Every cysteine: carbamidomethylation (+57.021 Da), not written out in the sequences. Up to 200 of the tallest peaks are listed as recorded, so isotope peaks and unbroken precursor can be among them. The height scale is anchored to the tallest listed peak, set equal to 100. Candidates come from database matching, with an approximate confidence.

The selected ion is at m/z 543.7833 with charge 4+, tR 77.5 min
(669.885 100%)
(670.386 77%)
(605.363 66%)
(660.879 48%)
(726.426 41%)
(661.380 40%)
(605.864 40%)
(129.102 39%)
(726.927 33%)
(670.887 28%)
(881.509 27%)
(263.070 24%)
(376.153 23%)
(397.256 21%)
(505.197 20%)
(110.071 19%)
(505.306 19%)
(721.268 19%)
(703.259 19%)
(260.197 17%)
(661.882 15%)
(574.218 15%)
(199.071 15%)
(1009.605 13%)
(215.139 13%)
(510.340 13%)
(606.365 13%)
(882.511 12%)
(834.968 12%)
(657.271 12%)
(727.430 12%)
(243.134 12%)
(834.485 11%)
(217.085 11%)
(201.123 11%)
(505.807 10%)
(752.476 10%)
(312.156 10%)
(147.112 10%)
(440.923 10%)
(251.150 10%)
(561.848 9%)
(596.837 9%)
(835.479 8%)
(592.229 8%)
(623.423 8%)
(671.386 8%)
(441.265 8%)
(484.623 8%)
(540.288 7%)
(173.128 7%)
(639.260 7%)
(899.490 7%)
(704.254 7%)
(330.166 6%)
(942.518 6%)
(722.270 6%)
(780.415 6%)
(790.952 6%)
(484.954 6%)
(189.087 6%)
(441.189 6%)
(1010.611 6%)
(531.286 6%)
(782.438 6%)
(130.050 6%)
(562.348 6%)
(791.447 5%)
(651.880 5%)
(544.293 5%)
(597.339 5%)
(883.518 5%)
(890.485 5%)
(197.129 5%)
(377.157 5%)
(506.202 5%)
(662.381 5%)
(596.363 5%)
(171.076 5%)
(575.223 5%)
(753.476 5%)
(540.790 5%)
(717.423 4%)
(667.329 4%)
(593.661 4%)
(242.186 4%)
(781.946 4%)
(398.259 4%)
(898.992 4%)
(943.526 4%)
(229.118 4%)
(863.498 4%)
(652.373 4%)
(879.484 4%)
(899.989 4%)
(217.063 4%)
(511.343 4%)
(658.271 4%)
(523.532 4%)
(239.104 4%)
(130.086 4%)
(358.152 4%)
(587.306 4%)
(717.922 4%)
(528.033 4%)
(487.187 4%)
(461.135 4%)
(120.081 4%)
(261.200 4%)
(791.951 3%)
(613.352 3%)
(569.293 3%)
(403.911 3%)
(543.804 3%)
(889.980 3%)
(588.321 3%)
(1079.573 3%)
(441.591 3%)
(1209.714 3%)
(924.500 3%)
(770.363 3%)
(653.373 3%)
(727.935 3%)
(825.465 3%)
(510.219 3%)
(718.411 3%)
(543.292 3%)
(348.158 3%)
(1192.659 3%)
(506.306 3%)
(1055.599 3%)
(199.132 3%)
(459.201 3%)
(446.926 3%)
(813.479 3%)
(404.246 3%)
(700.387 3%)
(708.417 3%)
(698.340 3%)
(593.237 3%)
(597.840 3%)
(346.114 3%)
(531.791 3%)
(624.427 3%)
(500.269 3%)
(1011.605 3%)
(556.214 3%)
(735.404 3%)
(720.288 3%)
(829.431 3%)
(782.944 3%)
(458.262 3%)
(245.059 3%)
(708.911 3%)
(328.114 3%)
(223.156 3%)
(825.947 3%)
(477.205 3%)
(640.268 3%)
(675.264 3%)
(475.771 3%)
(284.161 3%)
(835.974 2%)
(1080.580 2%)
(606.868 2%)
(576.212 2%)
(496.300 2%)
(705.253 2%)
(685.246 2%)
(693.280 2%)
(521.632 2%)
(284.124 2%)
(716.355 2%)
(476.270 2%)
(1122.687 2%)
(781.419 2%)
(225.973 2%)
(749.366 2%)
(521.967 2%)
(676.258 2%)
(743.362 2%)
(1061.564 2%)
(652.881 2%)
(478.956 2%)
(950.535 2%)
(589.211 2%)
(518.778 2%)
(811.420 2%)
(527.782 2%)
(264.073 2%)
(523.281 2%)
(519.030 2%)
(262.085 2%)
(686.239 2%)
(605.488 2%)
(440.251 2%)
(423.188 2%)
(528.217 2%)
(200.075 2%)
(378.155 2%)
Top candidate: M[+15.9949]N[+0.9840]LESEIESLKEELIHLK
Chance of being right: 99%
Competing matches: none
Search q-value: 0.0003
Order not fixed by the main ion series: M1-N2
Annotation: 110.071: imm(H); 129.102: y1-H2O; 130.086: y1-NH3; 147.112: y1; 173.128: int(SL-CO); 199.071: b2-CH4SO; 199.132: y3++; 200.075: b2-CH4SO M+1; 201.123: int(SL); 215.139: int(LE-CO); 223.156: int(IH-CO); 229.118: int(N[+0.9840]L); 242.186: y2-H2O; 243.134: int(LE); 245.059: b2-H2O; 251.150: int(IH); 260.197: y2; 261.200: y2 M+1; 263.070: b2; 264.073: b2 M+1; 312.156: b3-CH4SO; 330.166: int(LES); 348.158: a3; 376.153: b3; 377.157: b3 M+1; 397.256: y3; 398.259: y3 M+1; 403.911: y10+++; 404.246: y10+++ M+1; 446.926: y11+++; 458.262: int(ESLK); 477.205: a4; 484.623: y12+++; 484.954: y12+++ M+1; 487.187: b4-H2O; 496.300: y8-H2O++; 500.269: int(LKEE); 505.197: b4; 505.306: y8++; 505.807: y8++ M+1; 506.202: b4 M+1; 506.306: y8++ M+2; 510.340: y4; 511.343: y4 M+1; 527.782: precursor-CH4SO++++; 528.033: precursor-CH4SO++++ M+1; 561.848: y9++; 562.348: y9++ M+1; 574.218: b5-H2O; 575.223: b5-H2O M+1; 592.229: b5; 593.237: b5 M+1; 596.363: y10-H2O++; 605.363: y10++; 605.864: y10++ M+1; 606.365: y10++ M+2; 606.868: y10++ M+3; 623.423: y5; 624.427: y5 M+1; 657.271: b6-CH4SO; 658.271: b6-CH4SO M+1; 660.879: y11-H2O++; 661.380: y11-H2O++ M+1; 661.882: y11-H2O++ M+2; 662.381: y11-H2O++ M+3; 669.885: y11++; 670.386: y11++ M+1; 670.887: y11++ M+2; 671.386: y11++ M+3; 693.280: a6; 703.259: b6-H2O; 717.423: y12-H2O++; 717.922: y12-H2O++ M+1; 721.268: b6; 722.270: b6 M+1; 726.426: y12++; 726.927: y12++ M+1; 727.430: y12++ M+2; 727.935: y12++ M+3; 781.946: y13-H2O++; 782.438: y13-NH3++; 782.944: y13-NH3++ M+1; 790.952: y13++; 791.447: y13++ M+1; 791.951: y13++ M+2; 825.465: y14-H2O++; 825.947: y14-NH3++; 863.498: y7-H2O; 881.509: y7; 882.511: y7 M+1; 883.518: y7 M+2; 889.980: y15-H2O++; 890.485: y15-H2O++ M+1; 898.992: y15++; 899.490: y15++ M+1; 899.989: y15++ M+2; 1009.605: y8; 1010.611: y8 M+1; 1122.687: y9; 1209.714: y10

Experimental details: This one is from Scophthalmus maximus. Conditions of this sample: material: liver lipid droplets; time: 48 hours post-injection; treatment: PBS injection (control). Cleavage enzyme: trypsin. Instrument: Q Exactive HF, HCD.